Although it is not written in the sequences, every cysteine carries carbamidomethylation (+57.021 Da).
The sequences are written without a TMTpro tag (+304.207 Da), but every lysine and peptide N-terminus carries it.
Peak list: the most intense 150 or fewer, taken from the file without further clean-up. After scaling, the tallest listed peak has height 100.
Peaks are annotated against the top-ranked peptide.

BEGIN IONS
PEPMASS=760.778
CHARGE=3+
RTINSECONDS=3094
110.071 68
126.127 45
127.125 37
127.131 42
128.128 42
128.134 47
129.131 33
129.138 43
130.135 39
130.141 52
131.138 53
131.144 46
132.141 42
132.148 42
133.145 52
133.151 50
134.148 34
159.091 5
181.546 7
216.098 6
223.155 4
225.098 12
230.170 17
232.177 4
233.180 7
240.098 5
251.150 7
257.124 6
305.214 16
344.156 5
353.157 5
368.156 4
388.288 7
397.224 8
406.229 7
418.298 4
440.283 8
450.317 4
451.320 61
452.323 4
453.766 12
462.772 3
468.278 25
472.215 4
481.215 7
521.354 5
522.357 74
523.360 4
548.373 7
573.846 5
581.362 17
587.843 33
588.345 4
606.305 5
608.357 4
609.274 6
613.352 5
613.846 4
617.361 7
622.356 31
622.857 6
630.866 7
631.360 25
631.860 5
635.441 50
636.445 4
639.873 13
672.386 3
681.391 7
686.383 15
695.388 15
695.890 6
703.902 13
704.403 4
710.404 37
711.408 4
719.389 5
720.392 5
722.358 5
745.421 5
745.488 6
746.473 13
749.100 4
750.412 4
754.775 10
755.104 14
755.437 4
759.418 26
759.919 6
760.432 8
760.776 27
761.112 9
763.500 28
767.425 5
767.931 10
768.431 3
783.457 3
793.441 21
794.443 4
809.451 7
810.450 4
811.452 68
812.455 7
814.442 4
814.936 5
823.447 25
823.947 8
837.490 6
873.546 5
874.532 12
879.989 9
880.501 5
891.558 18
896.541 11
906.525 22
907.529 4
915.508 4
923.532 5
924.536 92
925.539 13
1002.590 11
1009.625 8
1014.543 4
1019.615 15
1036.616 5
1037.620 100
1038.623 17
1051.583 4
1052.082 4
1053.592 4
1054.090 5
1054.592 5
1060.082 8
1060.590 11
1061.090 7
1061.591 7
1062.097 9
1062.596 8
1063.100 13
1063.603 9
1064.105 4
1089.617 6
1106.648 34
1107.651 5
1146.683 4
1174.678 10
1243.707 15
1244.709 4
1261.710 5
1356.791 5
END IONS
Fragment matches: [(451.320, "y1 +K"), (522.357, "y2 +A"), (635.441, "y3 +L"), (763.500, "y4 +Q"), (891.558, "y5 +Q"), (1019.615, "y6 +Q"), (1106.648, "y7 +S"), (1243.707, "y8 +H"), (622.356, "y8 2+"), (1356.791, "y9 +L"), (468.278, "b1 +Y"), (581.362, "b2 +L"), (710.404, "b3 +E"), (811.452, "b4 +T"), (924.536, "b5 +L"), (1037.620, "b6 +L"), (1174.678, "b7 +H"), (587.843, "b7 2+"), (1261.710, "b8 +S"), (631.360, "b8 2+"), (695.388, "b9 2+ +Q"), (823.447, "b11 2+ +QQ"), (879.989, "b12 2+ +L"), (915.508, "b13 2+ +A"), (745.488, "y4-H2O"), (746.473, "y4-NH3"), (874.532, "y5-NH3"), (1002.590, "y6-NH3"), (1089.617, "y7-NH3"), (613.352, "y8-H2O 2+"), (793.441, "b4-H2O"), (906.525, "b5-H2O"), (686.383, "b9-H2O 2+"), (750.412, "b10-H2O 2+"), (814.442, "b11-H2O 2+"), (814.936, "b11-NH3 2+"), (440.283, "a1"), (783.457, "a4"), (896.541, "a5"), (1009.625, "a6"), (1146.683, "a7"), (754.775, "precursor-H2O 3+"), (760.776, "precursor 3+"), (216.098, "int(SQ)"), (223.155, "int(LH-CO)"), (225.098, "int(HS)"), (251.150, "int(LH)"), (257.124, "int(QQ)"), (344.156, "int(SQQ)"), (353.157, "int(HSQ)"), (472.215, "int(SQQQ)"), (481.215, "int(HSQQ)"), (110.071, "H immonium"), (305.214, "tag ion"), (126.127, "tag reporter"), (127.125, "tag reporter"), (127.131, "tag reporter"), (128.128, "tag reporter"), (128.134, "tag reporter"), (129.131, "tag reporter"), (129.138, "tag reporter"), (130.135, "tag reporter"), (130.141, "tag reporter"), (131.138, "tag reporter"), (131.144, "tag reporter"), (132.141, "tag reporter"), (132.148, "tag reporter"), (133.145, "tag reporter"), (133.151, "tag reporter"), (134.148, "tag reporter"), (452.323, "y1 isotope"), (523.360, "y2 isotope"), (588.345, "b7 2+ isotope"), (622.857, "y8 2+ isotope"), (631.860, "b8 2+ isotope"), (636.445, "y3 isotope"), (695.890, "b9 2+ isotope"), (711.408, "b3 isotope"), (755.104, "precursor-H2O 3+ isotope"), (755.437, "precursor-H2O 3+ 2nd isotope"), (761.112, "precursor 3+ isotope"), (794.443, "b4-H2O isotope"), (812.455, "b4 isotope"), (823.947, "b11 2+ isotope"), (907.529, "b5-H2O isotope"), (925.539, "b5 isotope"), (1038.623, "b6 isotope"), (1107.651, "y7 isotope"), (1244.709, "y8 isotope")]
Candidate sequences:
- YLETLLHSQQQLAK	0.99
Elemental formula: C91[13C]14H172N22[15N]4O29 | Bonds covered: 13 of 13 | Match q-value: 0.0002 | Species: Mus musculus | Precursor neutral mass: 2279.312 Da | Stretches of unproven order: none

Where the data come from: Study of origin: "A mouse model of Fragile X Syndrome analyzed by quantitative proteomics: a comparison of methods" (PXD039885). Sample source (organism): Mus musculus. Conditions of this sample: material: cerebellum; tmt mix: wild type and Fmr1 knockout. Enzyme used for proteolysis: trypsin. Acquired on Orbitrap Eclipse with HCD.